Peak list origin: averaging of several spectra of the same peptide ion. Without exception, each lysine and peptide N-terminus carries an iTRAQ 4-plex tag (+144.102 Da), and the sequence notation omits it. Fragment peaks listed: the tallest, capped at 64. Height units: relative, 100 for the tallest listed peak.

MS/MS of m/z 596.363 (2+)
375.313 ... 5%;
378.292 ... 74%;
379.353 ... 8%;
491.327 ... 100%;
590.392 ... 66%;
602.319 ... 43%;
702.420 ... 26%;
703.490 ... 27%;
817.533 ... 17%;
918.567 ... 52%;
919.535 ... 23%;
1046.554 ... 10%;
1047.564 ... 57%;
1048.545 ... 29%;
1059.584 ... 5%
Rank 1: ETNLVISK
Posterior probability: 99%
Other candidates: none
Formula: C47[13C]6H94N12[15N]2O16
Bond coverage: 5 of 7
Source protein: Large ribosomal subunit protein uL22c (rpl22, P56795)
Taxon: Arabidopsis thaliana
Peak annotations: 491.327 is y3 | 590.392 is y4 | 703.490 is y5 | 817.533 is y6 | 918.567 is y7 | 602.319 is b4

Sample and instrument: The sample was obtained from Arabidopsis thaliana. The peptide ions were fragmented by CID.